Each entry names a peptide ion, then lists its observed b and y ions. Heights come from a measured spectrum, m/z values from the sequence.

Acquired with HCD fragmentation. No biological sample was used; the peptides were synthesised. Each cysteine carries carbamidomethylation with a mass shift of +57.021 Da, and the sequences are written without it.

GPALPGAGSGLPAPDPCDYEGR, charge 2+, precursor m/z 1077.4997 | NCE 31
```
155.081  110 b(2)
226.119  500 b(3)
232.140  50 y(2)
339.203  90 b(4)
361.183  20 y(3)
436.255  20 b(5)
493.277  10 b(6)
524.246  140 y(4)
564.314  40 b(7)
621.336  10 b(8)
638.767  20 y(11)^2+
639.273  20 y(5)
708.367  70 b(9)
765.389  60 b(10)
878.473  110 b(11)
896.357  1000 y(7)
908.402  360 y(18)^2+
964.944  40 y(19)^2+
1011.384  10 y(8)
1046.563  30 b(13)
1108.436  190 y(9)
1179.474  30 y(10)
1258.643  20 b(15)
1276.526  730 y(11)
1389.610  30 y(12)
1446.632  60 y(13)
1533.664  40 y(14)
1590.685  90 y(15)
1661.722  20 y(16)
1718.744  30 y(17)
1815.797  280 y(18)
```

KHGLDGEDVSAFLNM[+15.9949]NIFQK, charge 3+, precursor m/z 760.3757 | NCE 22
```
147.113  389 y(1)
275.171  250 y(2)
422.240  778 y(3)
426.696  56 b(8)^2+
455.726  139 y(7)^2+
476.230  139 b(9)^2+
512.268  222 y(8)^2+
519.746  222 b(10)^2+
535.324  111 y(4)
551.294  56 b(5)
555.265  500 b(11)^2+
585.802  306 y(9)^2+
621.321  139 y(10)^2+
628.799  972 b(12)^2+
649.367  194 y(5)
664.837  56 y(11)^2+
685.341  1000 b(13)^2+
742.362  389 b(14)^2+
796.402  250 y(6)
815.880  250 b(15)^2+
852.385  111 b(8)
872.902  194 b(16)^2+
910.445  889 y(7)
929.444  778 b(17)^2+
951.453  139 b(9)
1002.978  306 b(18)^2+
1007.483  28 y(18)^2+
1023.529  361 y(8)
1038.485  83 b(10)
1067.007  389 b(19)^2+
1109.522  250 b(11)
1170.598  278 y(9)
1241.635  56 y(10)
1256.591  167 b(12)
1328.667  56 y(11)
1369.675  56 b(13)
```

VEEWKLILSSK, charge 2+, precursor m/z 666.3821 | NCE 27
```
147.113  190 y(1)
229.118  1000 b(2)
234.145  340 y(2)
321.177  480 y(3)
358.161  610 b(3)
434.261  440 y(4)
487.805  200 y(8)^2+
544.240  220 b(4)
547.345  310 y(5)
552.327  790 y(9)^2+
616.848  1000 y(10)^2+
660.429  700 y(6)
672.335  90 b(5)
785.419  280 b(6)
788.524  630 y(7)
898.503  250 b(7)
974.603  650 y(8)
1011.587  200 b(8)
1098.619  110 b(9)
1103.646  730 y(9)
1185.651  20 b(10)
1232.688  90 y(10)
```

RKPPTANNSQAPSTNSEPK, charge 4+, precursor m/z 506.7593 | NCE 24
```
244.166  120 y(2)
285.203  10 b(2)
322.842  110 b(9)^3+
338.169  20 y(6)^2+
365.528  100 b(10)^3+
389.207  160 b(11)^3+
430.211  1000 y(8)^2+
440.243  140 b(8)^2+
450.569  10 b(13)^3+
460.240  40 y(4)
465.730  90 y(9)^2+
483.759  260 b(9)^2+
522.266  10 b(15)^3+
547.789  950 b(10)^2+
574.283  80 y(5)
583.307  900 b(11)^2+
675.331  100 y(6)
762.363  160 y(7)
773.361  20 y(15)^2+
859.416  770 y(8)
930.453  90 y(9)
```

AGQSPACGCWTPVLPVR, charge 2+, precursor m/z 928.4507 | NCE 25
```
175.119  80 y(1)
257.124  80 b(3)
344.156  170 b(4)
371.240  590 y(3)
484.324  190 y(4)
512.246  60 b(6)
672.277  50 b(7)
680.445  630 y(6)
729.298  10 b(8)
756.876  1000 y(13)^2+
781.493  160 y(7)
800.392  370 y(14)^2+
864.421  30 y(15)^2+
889.329  40 b(9)
892.932  20 y(16)^2+
967.572  150 y(8)
1075.408  50 b(10)
1127.603  60 y(9)
1176.456  190 b(11)
1184.625  280 y(10)
1344.655  160 y(11)
1372.577  70 b(13)
1415.692  90 y(12)
1485.661  210 b(14)
1512.745  430 y(13)
1599.777  70 y(14)
1681.782  20 b(16)
```

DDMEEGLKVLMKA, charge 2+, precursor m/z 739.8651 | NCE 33
```
218.150  1000 y(2)
231.061  440 b(2)
349.190  330 y(3)
362.102  400 b(3)
462.274  250 y(4)
491.144  280 b(4)
494.797  70 y(9)^2+
559.318  70 y(10)^2+
561.343  140 y(5)
620.187  70 b(5)
624.838  320 y(11)^2+
677.208  270 b(6)
689.438  180 y(6)
790.292  300 b(7)
859.543  370 y(8)
988.586  280 y(9)
1017.456  310 b(9)
1117.629  190 y(10)
1130.540  260 b(10)
1248.669  60 y(11)
1261.580  130 b(11)
```